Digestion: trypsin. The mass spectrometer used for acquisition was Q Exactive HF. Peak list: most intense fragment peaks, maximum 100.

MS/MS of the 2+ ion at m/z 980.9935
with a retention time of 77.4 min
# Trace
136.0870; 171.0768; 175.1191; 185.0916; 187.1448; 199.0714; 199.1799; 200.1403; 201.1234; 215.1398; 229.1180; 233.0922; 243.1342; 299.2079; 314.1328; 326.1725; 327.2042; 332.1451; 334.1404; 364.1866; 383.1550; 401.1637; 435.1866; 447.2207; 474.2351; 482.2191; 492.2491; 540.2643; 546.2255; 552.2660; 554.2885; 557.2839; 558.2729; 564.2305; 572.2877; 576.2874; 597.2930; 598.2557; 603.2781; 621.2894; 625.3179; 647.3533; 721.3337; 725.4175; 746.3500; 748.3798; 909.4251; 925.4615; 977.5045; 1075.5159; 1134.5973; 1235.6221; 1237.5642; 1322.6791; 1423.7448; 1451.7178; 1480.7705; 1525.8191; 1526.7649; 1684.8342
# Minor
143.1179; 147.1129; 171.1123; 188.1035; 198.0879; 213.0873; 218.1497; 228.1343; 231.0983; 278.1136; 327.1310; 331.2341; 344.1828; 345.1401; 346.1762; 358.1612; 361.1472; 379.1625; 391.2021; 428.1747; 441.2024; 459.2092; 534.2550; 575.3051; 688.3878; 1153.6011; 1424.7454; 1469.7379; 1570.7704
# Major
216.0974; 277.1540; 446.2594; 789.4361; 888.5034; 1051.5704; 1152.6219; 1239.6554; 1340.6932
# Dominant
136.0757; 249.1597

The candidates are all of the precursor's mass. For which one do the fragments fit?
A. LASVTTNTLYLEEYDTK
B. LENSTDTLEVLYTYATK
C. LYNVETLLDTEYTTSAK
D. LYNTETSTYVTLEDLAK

Select D (LYNTETSTYVTLEDLAK). b and y ions matched: 1 for A, 2 for B, 6 for C and 19 for D.

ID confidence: very strong
Interpreted peaks: {"y1": 147.11, "y2": 218.15, "y3": 331.23, "y4": 446.26, "y5": 575.31, "y6": 688.39, "y7": 789.44, "y8": 888.50, "y9": 1051.57, "y10": 1152.62, "y11": 1239.66, "y12": 1340.69, "y13": 1469.74, "y14": 1570.77, "y15": 1684.83, "b2": 277.15, "b3": 391.20, "b4": 492.25, "b5": 621.29, "y2-H2O": 200.14, "y2-NH3": 201.12, "y5-NH3": 558.27, "y10-H2O": 1134.60, "y12-H2O": 1322.68, "y13-H2O": 1451.72, "b4-H2O": 474.24, "b5-H2O": 603.28, "a2": 249.16, "internal TL-CO": 187.14, "internal NT-CO": 188.10, "internal NT-H2O": 198.09, "internal TE-H2O": 213.09, "internal TL": 215.14, "internal NT": 216.10, "internal DL": 229.12, "internal TE": 231.10, "internal LE": 243.13, "internal YN": 278.11, "internal TET-H2O": 314.13, "internal TLE-H2O": 326.17, "internal NTE-H2O": 327.13, "internal TET": 332.15, "internal TLE": 344.18, "internal NTE": 345.14, "internal TYV-H2O": 346.18, "internal LED": 358.16, "internal TYV": 364.19, "internal YNT": 379.16, "internal TLED": 459.21, "imm(Y)": 136.08}